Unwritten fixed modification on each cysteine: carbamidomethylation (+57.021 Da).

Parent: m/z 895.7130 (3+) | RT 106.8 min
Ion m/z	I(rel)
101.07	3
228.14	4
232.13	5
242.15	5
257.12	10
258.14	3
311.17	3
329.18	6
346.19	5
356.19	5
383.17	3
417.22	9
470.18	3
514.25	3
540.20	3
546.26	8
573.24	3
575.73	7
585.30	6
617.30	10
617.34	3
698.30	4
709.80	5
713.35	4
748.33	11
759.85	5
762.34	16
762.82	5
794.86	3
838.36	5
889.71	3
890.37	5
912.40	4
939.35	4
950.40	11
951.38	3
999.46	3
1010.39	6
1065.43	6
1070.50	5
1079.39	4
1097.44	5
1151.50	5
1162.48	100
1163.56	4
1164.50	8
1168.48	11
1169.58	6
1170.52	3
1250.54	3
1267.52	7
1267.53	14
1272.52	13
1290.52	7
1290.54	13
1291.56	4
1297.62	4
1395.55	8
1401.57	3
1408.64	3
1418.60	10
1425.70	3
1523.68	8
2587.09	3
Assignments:
mz,ion
346.19,y3
417.22,y4
546.26,y5
617.30,y6
748.33,y7
950.40,y9
1065.43,y10
1162.48,y11
1290.54,y12
1418.60,y13
709.80,y13²⁺
794.86,y15²⁺
838.36,y16²⁺
242.15,b2
329.18,b3
939.35,b9
1010.39,b10
1097.44,b11
1168.48,b12
1267.53,b13
1523.68,b15
1272.52,y12-H2O
1401.57,y13-NH3
311.17,b3-H2O
912.40,b10-H3PO4
999.46,b11-H3PO4
1070.50,b12-H3PO4
1297.62,b14-H3PO4
1425.70,b15-H3PO4
889.71,prec-H2O³⁺
257.12,internal QQ
258.14,internal SAV
Proposed peptides: {"LQSSGS[Phospho]GNQASAVQQPDSDMAEANGR": 0.45, "LQSS[Phospho]GSGNQASAVQQPDSDMAEANGR": 0.40, "LQS[Phospho]SGSGNQASAVQQPDSDMAEANGR": 0.15}
These differ only in where the modification sits.
Measured neutral mass: 2684.117 Da

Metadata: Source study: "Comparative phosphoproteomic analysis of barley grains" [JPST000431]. Sample details: organism: Hordeum vulgare; material: seed embryo; extract: phosphopeptide enrichment (HAMMOC). Peptides were produced with trypsin as the protease. For these measurements the instrument was TripleTOF 5600.